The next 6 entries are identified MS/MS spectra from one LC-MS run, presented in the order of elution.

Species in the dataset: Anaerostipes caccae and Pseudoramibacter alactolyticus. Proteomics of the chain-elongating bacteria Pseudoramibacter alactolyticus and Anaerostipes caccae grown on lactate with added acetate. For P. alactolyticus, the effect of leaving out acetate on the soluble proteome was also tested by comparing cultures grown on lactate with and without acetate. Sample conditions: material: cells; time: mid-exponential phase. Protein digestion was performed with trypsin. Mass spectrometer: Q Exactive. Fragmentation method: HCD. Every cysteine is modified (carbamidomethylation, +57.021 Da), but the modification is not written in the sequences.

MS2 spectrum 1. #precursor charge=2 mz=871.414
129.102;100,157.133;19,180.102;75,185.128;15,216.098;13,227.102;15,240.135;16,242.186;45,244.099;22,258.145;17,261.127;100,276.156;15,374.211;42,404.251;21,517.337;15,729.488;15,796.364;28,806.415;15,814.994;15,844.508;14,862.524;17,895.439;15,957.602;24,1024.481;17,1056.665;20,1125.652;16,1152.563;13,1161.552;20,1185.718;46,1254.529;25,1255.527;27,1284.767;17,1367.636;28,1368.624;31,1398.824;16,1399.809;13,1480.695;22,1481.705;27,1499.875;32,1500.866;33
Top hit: IM(ox)IIDDEVANDAFMK picked at isotope +1
Probability correct: 0.90
Also possible: none in contention
Share of listed intensity explained: 40%
Organism: Anaerostipes caccae
Fragment matches:
129.102	y1-H2O
261.127	b2
374.211	b3
796.364	y7
895.439	y8
1024.481	y9
1254.529	y11
1255.527	y11 M+1
1367.636	y12
1480.695	y13
1481.705	y13 M+1

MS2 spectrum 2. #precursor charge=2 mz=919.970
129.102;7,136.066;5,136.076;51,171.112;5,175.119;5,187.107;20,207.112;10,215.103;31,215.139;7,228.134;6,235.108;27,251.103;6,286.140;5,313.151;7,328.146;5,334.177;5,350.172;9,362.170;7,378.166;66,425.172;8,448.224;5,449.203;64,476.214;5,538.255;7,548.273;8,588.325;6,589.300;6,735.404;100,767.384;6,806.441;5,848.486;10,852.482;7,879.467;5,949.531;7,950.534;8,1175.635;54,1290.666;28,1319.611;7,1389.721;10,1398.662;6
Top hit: DVYAVDPETIPNTYLK picked at isotope +1
Probability correct: 0.99
Also possible: none in contention
Share of listed intensity explained: 87%
Organism: Anaerostipes caccae
Fragment matches:
129.102	y1-H2O
136.076	imm. Y
171.112	internal AV
187.107	a2
207.112	internal YA-CO
215.103	b2
215.139	internal TI
235.108	internal YA
286.140	internal AVD
313.151	internal PNT
334.177	internal VYA
350.172	a3
378.166	b3
449.203	b4
476.214	internal PNTY
548.273	b5
588.325	y10²⁺
589.300	internal PNTYL
735.404	y6
848.486	y7
949.531	y8
950.534	y8 M+1
1175.635	y10
1290.666	y11
1389.721	y12
1398.662	b13-NH3

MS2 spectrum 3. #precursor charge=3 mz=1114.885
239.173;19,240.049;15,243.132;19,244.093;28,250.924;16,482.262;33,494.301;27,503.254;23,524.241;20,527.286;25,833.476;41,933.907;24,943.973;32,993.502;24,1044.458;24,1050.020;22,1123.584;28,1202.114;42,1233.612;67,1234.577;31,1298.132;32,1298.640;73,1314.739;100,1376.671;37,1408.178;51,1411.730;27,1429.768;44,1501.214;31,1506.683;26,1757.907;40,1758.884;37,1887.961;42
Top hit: VLENAGYEGYM(ox)LVEAEQDPAKANPLEYALK picked at isotope +1
Probability correct: 0.90
Also possible: none in contention
Share of listed intensity explained: 59%
Organism: Anaerostipes caccae
Fragment matches:
243.132	internal LE
244.093	internal EN
494.301	y4
503.254	internal PLEY
527.286	b5
833.476	y7
943.973	y17²⁺
993.502	y18²⁺
1123.584	y20²⁺
1233.612	y22²⁺
1298.132	y23²⁺
1298.640	y23²⁺ M+1
1314.739	y12
1408.178	y25²⁺
1429.768	y13
1757.907	y16

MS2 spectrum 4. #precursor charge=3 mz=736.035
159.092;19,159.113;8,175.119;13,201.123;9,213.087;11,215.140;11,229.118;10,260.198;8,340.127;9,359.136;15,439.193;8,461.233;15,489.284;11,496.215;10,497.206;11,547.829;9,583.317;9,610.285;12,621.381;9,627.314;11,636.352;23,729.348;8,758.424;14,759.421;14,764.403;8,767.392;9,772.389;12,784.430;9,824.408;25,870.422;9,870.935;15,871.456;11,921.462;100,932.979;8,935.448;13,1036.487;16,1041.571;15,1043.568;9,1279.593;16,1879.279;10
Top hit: EGGNVGIISVGWDPGMFSLNR picked at isotope +1
Probability correct: 0.90
Also possible: none in contention
Share of listed intensity explained: 61%
Organism: Anaerostipes caccae
Fragment matches:
159.092	imm. W
175.119	y1
201.123	internal IS
213.087	internal DP
340.127	b4-H2O
359.136	internal GWD
439.193	b5-H2O
461.233	y8²⁺
489.284	y4
496.215	b6-H2O
497.206	b6-NH3
610.285	b7-NH3
627.314	b7
636.352	y5
767.392	y6
824.408	y7
921.462	y8
1036.487	y9
1279.593	y11

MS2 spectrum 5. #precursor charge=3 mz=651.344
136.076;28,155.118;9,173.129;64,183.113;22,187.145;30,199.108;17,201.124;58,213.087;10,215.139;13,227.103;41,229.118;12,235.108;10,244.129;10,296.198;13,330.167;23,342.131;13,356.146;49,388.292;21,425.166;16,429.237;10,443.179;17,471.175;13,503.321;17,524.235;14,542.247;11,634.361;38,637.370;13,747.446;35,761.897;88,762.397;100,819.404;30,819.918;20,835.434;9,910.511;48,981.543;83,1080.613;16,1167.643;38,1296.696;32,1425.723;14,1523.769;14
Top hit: VTLDPEESVAYIMDKLK picked at isotope +1
Probability correct: 0.99
Also possible: none in contention
Share of listed intensity explained: 92%
Organism: Anaerostipes caccae
Fragment matches:
136.076	imm. Y
173.129	a2
183.113	b2-H2O
187.145	internal TL-CO
199.108	internal PE-CO
201.124	b2
213.087	internal DP
215.139	internal TL
227.103	internal PE
229.118	internal LD
235.108	internal AY
244.129	internal DK
296.198	b3-H2O
330.167	internal TLD
342.131	internal DPE
356.146	internal PEE
388.292	y3
429.237	b4
443.179	internal PEES
471.175	internal DPEE
503.321	y4
542.247	internal PEESV
634.361	y5
747.446	y6
761.897	y13²⁺
762.397	y13²⁺ M+1
819.404	y14²⁺
910.511	y7
981.543	y8
1080.613	y9
1167.643	y10
1296.696	y11
1425.723	y12

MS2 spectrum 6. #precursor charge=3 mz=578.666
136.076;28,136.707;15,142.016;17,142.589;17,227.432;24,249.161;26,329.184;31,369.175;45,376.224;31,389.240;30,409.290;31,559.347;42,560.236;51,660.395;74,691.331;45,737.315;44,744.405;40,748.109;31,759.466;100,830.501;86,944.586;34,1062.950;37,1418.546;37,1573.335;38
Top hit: EADVYIVIAVTGIIEK picked at isotope +1
Probability correct: 0.90
Also possible: none in contention
Share of listed intensity explained: 54%
Organism: Anaerostipes caccae
Fragment matches:
136.076	imm. Y
329.184	internal AVTG
376.224	internal VYI
389.240	y3
559.347	y5
560.236	b5-H2O
660.395	y6
691.331	b6
759.466	y7
830.501	y8